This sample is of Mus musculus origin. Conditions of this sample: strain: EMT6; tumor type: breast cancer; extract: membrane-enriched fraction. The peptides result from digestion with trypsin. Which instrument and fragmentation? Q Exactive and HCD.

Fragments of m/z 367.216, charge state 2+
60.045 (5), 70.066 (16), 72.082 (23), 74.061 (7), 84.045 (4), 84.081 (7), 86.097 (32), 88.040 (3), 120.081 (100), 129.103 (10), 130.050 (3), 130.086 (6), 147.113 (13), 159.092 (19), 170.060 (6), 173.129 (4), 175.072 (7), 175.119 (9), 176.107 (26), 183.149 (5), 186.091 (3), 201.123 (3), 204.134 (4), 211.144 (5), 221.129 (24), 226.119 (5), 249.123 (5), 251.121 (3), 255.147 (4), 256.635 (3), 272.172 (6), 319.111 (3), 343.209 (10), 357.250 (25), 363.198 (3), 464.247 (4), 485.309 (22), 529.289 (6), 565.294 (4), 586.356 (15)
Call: FTGAPLK
Confidence: very high, 98%
Not ruled out: none found
Mods: none
Calculated mass: 732.4170 Da
Matched intensity: 64%
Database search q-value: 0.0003
From protein: Metaxin-1 (Mtx1, P47802)
Taxon: Mus musculus
Matched peaks:
y1	147.113
y3	357.250
y5	485.309
y6	586.356
b2	249.123
y1-18	129.103
y1-17	130.086
a2	221.129
internal-PL-28	183.149
internal-PL	211.144
internal-GAP	226.119
Imm-P	70.066
Imm-T	74.061
Imm-K-17	84.081
Imm-L/I	86.097
Imm-F	120.081